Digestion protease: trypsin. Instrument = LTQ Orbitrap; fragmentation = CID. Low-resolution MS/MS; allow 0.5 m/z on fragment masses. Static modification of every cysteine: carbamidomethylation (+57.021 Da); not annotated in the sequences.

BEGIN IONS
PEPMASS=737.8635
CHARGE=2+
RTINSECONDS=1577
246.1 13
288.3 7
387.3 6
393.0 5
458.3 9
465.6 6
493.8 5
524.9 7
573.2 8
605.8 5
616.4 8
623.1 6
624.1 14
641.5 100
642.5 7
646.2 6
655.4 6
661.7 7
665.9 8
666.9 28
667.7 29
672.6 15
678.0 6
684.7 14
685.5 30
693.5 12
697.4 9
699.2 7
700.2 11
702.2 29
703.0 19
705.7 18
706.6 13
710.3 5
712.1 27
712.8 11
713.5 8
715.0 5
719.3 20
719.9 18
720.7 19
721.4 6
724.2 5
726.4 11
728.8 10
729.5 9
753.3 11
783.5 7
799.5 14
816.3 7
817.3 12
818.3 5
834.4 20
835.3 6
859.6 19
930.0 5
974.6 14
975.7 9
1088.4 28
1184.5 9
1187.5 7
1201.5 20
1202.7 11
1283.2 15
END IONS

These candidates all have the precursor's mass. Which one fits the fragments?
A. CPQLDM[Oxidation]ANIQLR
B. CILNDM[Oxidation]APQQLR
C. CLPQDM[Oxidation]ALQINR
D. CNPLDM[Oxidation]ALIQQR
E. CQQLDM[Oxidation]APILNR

CILNDM[Oxidation]APQQLR, labeled B. Matching b and y ions: 2 for A, 11 for B, 1 for C, 2 for D and 0 for E.

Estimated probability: 0.99
Peak assignments: 246.1 = a2 | 288.3 = y2 | 387.3 = b3 | 616.4 = b5 | 641.5 = y5 | 642.5 = y5+i | 728.8 = prec-H2O^2 | 816.3 = b7-H2O | 817.3 = b7-NH3 | 818.3 = b7-NH3+i | 834.4 = b7 | 835.3 = b7+i | 859.6 = y7 | 974.6 = y8 | 975.7 = y8+i | 1088.4 = y9 | 1184.5 = y10-NH3 | 1187.5 = b10 | 1201.5 = y10